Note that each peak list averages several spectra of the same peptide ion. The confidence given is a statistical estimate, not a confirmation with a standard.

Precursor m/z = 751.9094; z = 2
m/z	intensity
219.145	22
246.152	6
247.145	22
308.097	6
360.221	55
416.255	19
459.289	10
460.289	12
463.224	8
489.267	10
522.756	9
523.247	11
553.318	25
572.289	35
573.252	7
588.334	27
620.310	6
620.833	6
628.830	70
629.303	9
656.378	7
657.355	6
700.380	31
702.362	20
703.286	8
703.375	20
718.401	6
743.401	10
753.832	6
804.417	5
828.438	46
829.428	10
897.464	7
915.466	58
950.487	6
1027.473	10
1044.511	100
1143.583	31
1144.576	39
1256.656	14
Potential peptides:
1) VFLVESQFHAVAR, firm
Elemental formula: C70H107N19O18
Monoisotopic mass: 1501.8041 Da
Intensity explained: 85%
Stretches of unproven order: A10-V11, A12-R13
Labelled peaks:
| m/z | ion |
|---|---|
| 219.145 | a(2) |
| 246.152 | y(2) |
| 247.145 | b(2) |
| 360.221 | b(3) |
| 416.255 | y(4) |
| 459.289 | b(4) |
| 489.267 | internal FLVE |
| 522.756 | y(9)(2+) |
| 553.318 | y(5) |
| 572.289 | y(10)(2+) |
| 588.334 | b(5) |
| 620.310 | b(11)-18(2+) |
| 628.830 | y(11)(2+) |
| 657.355 | b(6)-18 |
| 700.380 | y(6) |
| 702.362 | y(12)(2+) |
| 828.438 | y(7) |
| 829.428 | y(7) isotope |
| 897.464 | y(8)-18 |
| 915.466 | y(8) |
| 950.487 | b(8) |
| 1027.473 | y(9)-17 |
| 1044.511 | y(9) |
| 1143.583 | y(10) |
| 1144.576 | y(10) isotope |
| 1256.656 | y(11) |

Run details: The sample derives from Zea mays. Dissociation method: CID.